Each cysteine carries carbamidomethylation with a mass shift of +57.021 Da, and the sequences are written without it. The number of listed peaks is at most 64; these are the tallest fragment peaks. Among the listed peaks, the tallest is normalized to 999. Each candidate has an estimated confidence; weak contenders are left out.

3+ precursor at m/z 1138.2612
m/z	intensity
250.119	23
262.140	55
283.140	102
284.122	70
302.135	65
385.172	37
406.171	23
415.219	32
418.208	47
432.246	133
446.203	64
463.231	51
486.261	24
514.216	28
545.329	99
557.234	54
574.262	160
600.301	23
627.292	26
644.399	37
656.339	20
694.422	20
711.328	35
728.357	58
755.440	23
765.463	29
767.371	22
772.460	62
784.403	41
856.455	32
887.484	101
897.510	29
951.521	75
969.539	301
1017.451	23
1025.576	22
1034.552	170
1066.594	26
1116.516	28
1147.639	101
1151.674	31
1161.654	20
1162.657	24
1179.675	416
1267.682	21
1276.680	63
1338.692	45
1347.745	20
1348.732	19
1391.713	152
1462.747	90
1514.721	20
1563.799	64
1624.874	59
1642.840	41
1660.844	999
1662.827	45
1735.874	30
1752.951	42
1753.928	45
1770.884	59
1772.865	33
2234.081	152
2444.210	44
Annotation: 262.140 [y(2) +DK] | 432.246 [y(4) +GL] | 545.329 [y(5) +L] | 644.399 [y(6) +V] | 772.460 [y(7) +Q] | 887.484 [y(8) +D] | 1034.552 [y(9) +F] | 1147.639 [y(10) +L] | 1276.680 [y(11) +E] | 1391.713 [y(12) +D] | 1462.747 [y(13) +A] | 1563.799 [y(14) +T] | 1660.844 [y(15) +P] | 2234.081 [y(20)] | 302.135 [b(3) +ATE] | 415.219 [b(4) +I] | 486.261 [b(5) +A] | 600.301 [b(6) +N] | 728.357 [b(7) +Q] | 856.455 [b(8) +K] | 969.539 [b(9) +L] | 1066.594 [b(10) +P] | 1179.675 [b(11) +L] | 1624.874 [b(15)] | 1642.840 [y(15)-18] | 1770.884 [y(16)-18] | 284.122 [b(3)-18] | 711.328 [b(7)-17] | 951.521 [b(9)-18] | 1161.654 [b(11)-18] | 1162.657 [b(11)-17] | 1151.674 [a(11)] | 283.140 [internal-PAN] | 385.172 [internal-PTAD] | 406.171 [internal-NYQ] | 446.203 [internal-PANY] | 514.216 [internal-PTADE] | 574.262 [internal-PANYQ] | 656.339 [internal-PLPANY]
Top hit: ATEIANQKLPLPANYQPTADELFDQVLGLDK (prob. 99%)
Modifications: none
Chemical formula: C153H242N38O50
Monoisotopic mass: 3411.7562 Da
Mass error: +1.6 ppm
Bonds covered: 23 of 30
Organism: Sordaria macrospora
Order taken from the database: A1-E3, P12-Y15, G28-L29, D30-K31

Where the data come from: This one is from Sordaria macrospora. The sample: strain: R19027 (wild type); genotype: wild type; genome: PRJNA391581; material: mycelium; time: 7 days; medium: BMM liquid medium; method: trypsin digestion, pH 8. The proteins underwent trypsin digestion.